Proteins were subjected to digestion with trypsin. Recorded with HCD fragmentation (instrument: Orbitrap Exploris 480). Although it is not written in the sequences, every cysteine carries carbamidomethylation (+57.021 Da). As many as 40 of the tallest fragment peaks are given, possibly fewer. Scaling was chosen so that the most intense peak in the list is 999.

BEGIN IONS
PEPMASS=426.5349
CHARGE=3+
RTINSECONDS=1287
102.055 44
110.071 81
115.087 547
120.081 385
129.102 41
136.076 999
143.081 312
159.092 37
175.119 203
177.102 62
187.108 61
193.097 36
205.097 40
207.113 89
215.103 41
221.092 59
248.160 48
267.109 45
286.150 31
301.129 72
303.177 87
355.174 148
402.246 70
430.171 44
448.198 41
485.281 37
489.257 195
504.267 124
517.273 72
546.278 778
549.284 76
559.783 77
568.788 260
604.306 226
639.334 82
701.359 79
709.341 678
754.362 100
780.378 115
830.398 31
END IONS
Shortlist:
- FYHEPSDNLR (99%)
Modified residues: none | Molecular formula: C57H80N16O18 | Theoretical neutral mass: 1276.5836 Da | Mass error: -0.6 ppm | Explained intensity: 35% | Residues whose order the peaks leave open: F1-H3, N8-L9
Fragment ions:
imm E 102.055
imm H 110.071
imm F 120.081
imm Y 136.076
y1 175.119
y3 402.246
int(YHE) 430.171
b3 448.198
y4 517.273
y5 604.306
y6 701.359
y7 830.398